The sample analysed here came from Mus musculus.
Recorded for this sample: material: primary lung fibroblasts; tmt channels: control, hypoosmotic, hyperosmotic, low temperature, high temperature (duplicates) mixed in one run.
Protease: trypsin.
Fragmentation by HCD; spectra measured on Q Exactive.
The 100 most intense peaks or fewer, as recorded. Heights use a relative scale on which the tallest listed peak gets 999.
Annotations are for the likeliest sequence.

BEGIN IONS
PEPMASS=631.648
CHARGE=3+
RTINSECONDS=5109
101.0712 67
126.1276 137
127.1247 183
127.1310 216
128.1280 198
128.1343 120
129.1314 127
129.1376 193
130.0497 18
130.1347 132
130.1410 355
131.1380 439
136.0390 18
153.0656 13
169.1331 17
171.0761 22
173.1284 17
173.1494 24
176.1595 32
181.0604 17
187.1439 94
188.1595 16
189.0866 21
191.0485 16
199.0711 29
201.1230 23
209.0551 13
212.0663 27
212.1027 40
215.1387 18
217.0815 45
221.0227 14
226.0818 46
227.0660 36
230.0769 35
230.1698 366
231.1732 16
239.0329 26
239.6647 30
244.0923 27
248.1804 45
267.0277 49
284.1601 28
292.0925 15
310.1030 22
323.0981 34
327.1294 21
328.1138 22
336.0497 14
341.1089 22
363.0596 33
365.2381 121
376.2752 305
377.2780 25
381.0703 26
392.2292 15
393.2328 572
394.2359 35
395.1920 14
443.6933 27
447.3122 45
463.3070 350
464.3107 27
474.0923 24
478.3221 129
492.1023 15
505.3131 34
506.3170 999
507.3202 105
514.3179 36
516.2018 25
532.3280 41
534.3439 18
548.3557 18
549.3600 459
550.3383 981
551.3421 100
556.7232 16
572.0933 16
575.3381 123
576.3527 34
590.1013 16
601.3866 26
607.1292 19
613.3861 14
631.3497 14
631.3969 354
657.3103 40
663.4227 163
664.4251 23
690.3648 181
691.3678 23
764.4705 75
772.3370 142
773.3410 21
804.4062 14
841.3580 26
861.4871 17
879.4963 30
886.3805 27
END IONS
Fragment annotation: 101.0712 = imm(Q) | 126.1276 = tag reporter | 127.1247 = tag reporter | 127.1310 = tag reporter | 128.1280 = tag reporter | 128.1343 = tag reporter | 129.1314 = tag reporter | 129.1376 = tag reporter | 130.1347 = tag reporter | 130.1410 = tag reporter | 131.1380 = tag reporter | 173.1284 = int IS-CO | 187.1439 = int TI-CO | 189.0866 = int DT-CO | 199.0711 = int DT-H2O | 201.1230 = int IS | 215.1387 = int TI | 217.0815 = int DT | 230.0769 = int DN | 230.1698 = cleaved tag | 231.1732 = cleaved tag isotope | 239.0329 = int C(+47.98)D-CO | 244.0923 = int QD | 267.0277 = int C(+47.98)D | 365.2381 = a1 | 376.2752 = y1 | 377.2780 = y1 isotope | 381.0703 = int C(+47.98)DN | 393.2328 = b1 | 394.2359 = b1 isotope | 463.3070 = y2 | 464.3107 = y2 isotope | 478.3221 = a2 | 506.3170 = b2 | 507.3202 = b2 isotope | 532.3280 = y3-H2O | 550.3383 = y3 | 551.3421 = y3 isotope | 657.3103 = b3 | 663.4227 = y4 | 664.4251 = y4 isotope | 764.4705 = y5 | 772.3370 = b4 | 773.3410 = b4 isotope | 861.4871 = y6-H2O | 879.4963 = y6 | 886.3805 = b5
Interpretation: (+229.16)-YIC(+47.98)DNQDTISSK(+229.16) (90%)
Calculated monoisotopic mass: 1891.9239 Da | Protein match: Albumin (ALB, P02769) | Protein positions: 286-297 | Organism: Bos taurus | Order taken from the database: none